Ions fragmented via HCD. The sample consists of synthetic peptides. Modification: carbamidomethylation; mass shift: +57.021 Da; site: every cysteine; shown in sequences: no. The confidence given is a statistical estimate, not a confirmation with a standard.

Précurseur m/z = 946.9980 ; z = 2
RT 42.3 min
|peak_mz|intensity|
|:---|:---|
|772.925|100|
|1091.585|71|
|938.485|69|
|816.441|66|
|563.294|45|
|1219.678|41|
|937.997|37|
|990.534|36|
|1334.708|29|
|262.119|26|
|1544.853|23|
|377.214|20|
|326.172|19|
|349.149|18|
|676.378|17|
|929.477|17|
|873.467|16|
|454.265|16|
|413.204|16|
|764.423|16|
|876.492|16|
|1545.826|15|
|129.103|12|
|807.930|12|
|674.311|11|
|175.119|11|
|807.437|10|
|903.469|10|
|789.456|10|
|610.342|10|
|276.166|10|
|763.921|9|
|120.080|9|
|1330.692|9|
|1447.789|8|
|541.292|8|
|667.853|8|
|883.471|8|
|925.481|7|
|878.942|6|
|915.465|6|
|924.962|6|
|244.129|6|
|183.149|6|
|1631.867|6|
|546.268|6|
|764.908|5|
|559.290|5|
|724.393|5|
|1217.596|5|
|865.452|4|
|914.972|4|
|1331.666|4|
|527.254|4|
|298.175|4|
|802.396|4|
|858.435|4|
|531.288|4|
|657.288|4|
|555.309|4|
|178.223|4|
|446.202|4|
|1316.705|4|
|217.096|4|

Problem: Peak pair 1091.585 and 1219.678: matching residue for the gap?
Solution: Here the gap is 128.093, a match for lysine (K) with its residue mass of 128.095.

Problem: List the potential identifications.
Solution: FNSPLDKTNSLIWTTR
ID confidence: almost certain
Runners-up: none in contention

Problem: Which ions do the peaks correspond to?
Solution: imm. F (120.080), y1 (175.119), internal-DK (244.129), b2 (262.119), y2 (276.166), internal-SPL (298.175), internal-PLD (326.172), b3 (349.149), y3 (377.214), internal-SPLD (413.204), b4 (446.202), internal-PLDK (454.265), a5 (531.288), y4-NH3 (546.268), internal-PLDKT (555.309), b5 (559.290), y4 (563.294), y10++ (610.342), b6-NH3 (657.288), y11++ (667.853), b6 (674.311), y5 (676.378), y12++ (724.393), y13-H2O++ (763.921), y13-NH3++ (764.423), y13++ (772.925), y6 (789.456), b7 (802.396), y14-H2O++ (807.437), y14-NH3++ (807.930), y14++ (816.441), y15++ (873.467), y7 (876.492), b8 (903.469), precursor-H2O++ (937.997), precursor-NH3++ (938.485), y8 (990.534), y9 (1091.585), b11 (1217.596), y10 (1219.678), y11-H2O (1316.705), b12 (1330.692), y11 (1334.708), y12 (1447.789), y13 (1544.853), y14 (1631.867)

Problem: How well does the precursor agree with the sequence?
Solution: The calculated m/z is 946.9969, so the error is +1.2 ppm.

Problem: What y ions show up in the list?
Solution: y1, y2, y3, y4, y5, y6, y7, y8, y9, y10, y11, y12, y13, y14 and y15.

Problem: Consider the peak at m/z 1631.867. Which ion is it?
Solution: mz=1631.867; ion=y14; description=the last 14 residues (SPLDKTNSLIWTTR), charge 1+